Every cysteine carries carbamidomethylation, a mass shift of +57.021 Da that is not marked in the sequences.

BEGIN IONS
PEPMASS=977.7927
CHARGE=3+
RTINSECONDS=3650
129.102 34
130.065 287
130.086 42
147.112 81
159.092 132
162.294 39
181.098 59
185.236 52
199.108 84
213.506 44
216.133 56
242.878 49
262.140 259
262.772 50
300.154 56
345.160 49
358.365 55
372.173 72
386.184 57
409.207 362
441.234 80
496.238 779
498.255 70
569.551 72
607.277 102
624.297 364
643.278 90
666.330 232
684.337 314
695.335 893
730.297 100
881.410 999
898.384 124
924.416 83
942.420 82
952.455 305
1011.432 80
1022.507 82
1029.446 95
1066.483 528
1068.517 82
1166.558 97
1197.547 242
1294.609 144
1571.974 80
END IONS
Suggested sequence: ADLPTWEESPAPTLEEVNAWAQSFDK (confident, 99%)
Elemental formula: C132H191N31O45
Backbone bonds with an ion: 16 of 25
Protein match: Regulator of G-protein signaling 20 (RGS20, O76081)
Position in protein: 240-265
Organism: Homo sapiens
Precursor neutral mass: 2930.356 Da
Order not shown by the fragments: A1-L3, P4-T5, P10-A11, T13-V17
Fragment assignments:
- y1-H2O, 129.102
- y1-NH3, 130.086
- y1, 147.112
- immonium W, 159.092
- internal PT-H2O, 181.098
- internal PT, 199.108
- y2, 262.140
- b3, 300.154
- internal LEE, 372.173
- internal WAQ, 386.184
- y3, 409.207
- internal PTLE, 441.234
- y4, 496.238
- b5, 498.255
- y5-NH3, 607.277
- y5, 624.297
- b6-H2O, 666.330
- b6, 684.337
- y6, 695.335
- y7, 881.410
- b8-H2O, 924.416
- b8, 942.420
- y8, 952.455
- b9-H2O, 1011.432
- b9, 1029.446
- y9, 1066.483
- b11, 1197.547
- b12, 1294.609

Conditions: The sample under study is from Homo sapiens. The peptides result from digestion with trypsin. Fragmentation: HCD.